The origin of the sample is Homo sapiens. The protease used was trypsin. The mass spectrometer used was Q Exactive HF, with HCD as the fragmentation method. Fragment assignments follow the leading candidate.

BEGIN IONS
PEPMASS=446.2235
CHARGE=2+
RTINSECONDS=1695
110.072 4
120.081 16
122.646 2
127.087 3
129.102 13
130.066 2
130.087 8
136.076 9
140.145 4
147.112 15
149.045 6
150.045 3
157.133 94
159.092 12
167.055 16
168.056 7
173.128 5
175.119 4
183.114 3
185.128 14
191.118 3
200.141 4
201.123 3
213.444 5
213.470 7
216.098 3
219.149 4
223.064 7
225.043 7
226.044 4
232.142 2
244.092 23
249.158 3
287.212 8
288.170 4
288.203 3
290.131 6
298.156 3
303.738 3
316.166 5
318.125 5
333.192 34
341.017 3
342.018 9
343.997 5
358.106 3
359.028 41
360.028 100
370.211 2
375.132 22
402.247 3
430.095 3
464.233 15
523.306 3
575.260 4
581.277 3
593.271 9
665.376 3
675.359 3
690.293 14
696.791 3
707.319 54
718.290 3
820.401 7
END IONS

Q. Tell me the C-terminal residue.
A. Lysine, written K.

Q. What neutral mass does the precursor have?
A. The expression (m/z − 1.00728) × 2 evaluates to 890.432 Da.

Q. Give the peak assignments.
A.
y1 147.112
y2 333.192
y3 464.233
y4 593.271
y5 707.319
y6 820.401
b2 185.128
y1-H2O 129.102
y1-NH3 130.087
y2-NH3 316.166
y4-H2O 575.260
y5-NH3 690.293
a2 157.133
int NE-CO 216.098
int NE 244.092
int MW-CO 290.131
int MW 318.125
int NEM 375.132
imm(W) 159.092

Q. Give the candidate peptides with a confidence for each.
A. ALNEMWK (99%)

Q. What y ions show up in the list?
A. y1, y2, y3, y4, y5 and y6.

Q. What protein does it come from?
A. Sister chromatid cohesion protein PDS5 homolog A (PDS5A, Q29RF7), residues 501 to 507; the same sequence is also encoded elsewhere (other genes: 1).